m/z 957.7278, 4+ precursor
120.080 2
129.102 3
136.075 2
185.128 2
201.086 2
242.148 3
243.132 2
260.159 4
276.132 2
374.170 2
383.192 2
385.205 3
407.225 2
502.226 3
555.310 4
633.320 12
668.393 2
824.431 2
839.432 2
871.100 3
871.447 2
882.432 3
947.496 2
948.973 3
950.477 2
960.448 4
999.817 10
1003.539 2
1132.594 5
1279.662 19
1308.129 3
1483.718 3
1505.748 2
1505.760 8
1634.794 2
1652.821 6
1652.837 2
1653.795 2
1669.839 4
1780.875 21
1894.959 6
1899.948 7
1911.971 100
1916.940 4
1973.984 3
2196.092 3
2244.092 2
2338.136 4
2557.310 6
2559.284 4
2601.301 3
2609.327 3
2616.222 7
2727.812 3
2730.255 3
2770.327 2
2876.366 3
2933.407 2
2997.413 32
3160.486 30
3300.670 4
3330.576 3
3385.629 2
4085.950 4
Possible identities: {"AIAELGIYPAVDPLDSTSRIM[+15.9949]DPNIVGNEHYDVAR": "very likely"}
Formula: C167H263N45O56S | Backbone bonds with an ion: 10 of 34 | From protein: ATP synthase F(1) complex catalytic subunit beta, mitochondrial (Atp5f1b, P56480) | Precursor neutral mass: 3826.882 Da | Order taken from the database: A1-I2, A3-E4, P9-V11, P13-D22, P23-G27, N28-R35
Annotation: 136.075 (Y immonium), 185.128 (b2), 383.192 (int PAVD), 385.205 (b4), 502.226 (y8++), 555.310 (b6), 668.393 (b7), 999.817 (y27+++), 1308.129 (y23++), 1483.718 (y13), 2730.255 (y24), 2933.407 (y27-CH4SO), 2997.413 (y27), 3160.486 (y28), 3330.576 (y30)

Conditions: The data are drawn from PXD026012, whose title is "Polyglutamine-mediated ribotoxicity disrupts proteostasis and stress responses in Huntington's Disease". Species in the dataset: Homo sapiens and Mus musculus. Sample conditions: method: HCD, Orbitrap MS/MS peak list (MaxQuant). Proteolysis was carried out with trypsin. Note that fragments of known charge are reported as if singly charged.